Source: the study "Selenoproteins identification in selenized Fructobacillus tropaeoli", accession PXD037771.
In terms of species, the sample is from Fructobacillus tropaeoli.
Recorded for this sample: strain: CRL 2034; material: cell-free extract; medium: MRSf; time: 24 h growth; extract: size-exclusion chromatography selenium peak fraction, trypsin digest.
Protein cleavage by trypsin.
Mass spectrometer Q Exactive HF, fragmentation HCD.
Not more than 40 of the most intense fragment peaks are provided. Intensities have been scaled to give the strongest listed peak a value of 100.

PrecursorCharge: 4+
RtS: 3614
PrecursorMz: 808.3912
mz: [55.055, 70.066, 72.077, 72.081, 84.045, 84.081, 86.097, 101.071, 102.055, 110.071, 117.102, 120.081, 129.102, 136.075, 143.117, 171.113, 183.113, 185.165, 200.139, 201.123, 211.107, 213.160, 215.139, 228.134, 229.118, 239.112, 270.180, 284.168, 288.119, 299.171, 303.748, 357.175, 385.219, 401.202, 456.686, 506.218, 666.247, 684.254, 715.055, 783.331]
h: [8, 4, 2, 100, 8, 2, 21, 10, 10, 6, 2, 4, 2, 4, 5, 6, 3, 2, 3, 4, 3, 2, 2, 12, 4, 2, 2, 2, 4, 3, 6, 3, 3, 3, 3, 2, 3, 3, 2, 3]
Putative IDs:
1. HEGDTGSVEVQVAVLTADINELNGHMETHK, probability 0.60
2. anything else, probability 0.40
Fragment ions: 72.081 is imm(V), 86.097 is imm(L/I), 228.134 is internal VQ, 102.055 is imm(E), 101.071 is imm(Q), 84.045 is imm(E-H2O), 110.071 is imm(H), 171.113 is internal VA, 143.117 is internal VA-CO, 229.118 is internal VE, 288.119 is internal TAD, 201.123 is internal VE-CO, 299.171 is internal QVA, 357.175 is internal EVQ, 385.219 is y3, 211.107 is internal VE-H2O, 401.202 is internal LTAD, 783.331 is b8, 666.247 is b7-H2O, 684.254 is b7, 200.139 is internal VQ-CO, 456.686 is b9++, 506.218 is b10++, 213.160 is internal VL, 84.081 is imm(K-NH3), 270.180 is internal VAV, 185.165 is internal VL-CO, 215.139 is internal LT, 284.168 is y2, 129.102 is y1-H2O, 239.112 is a2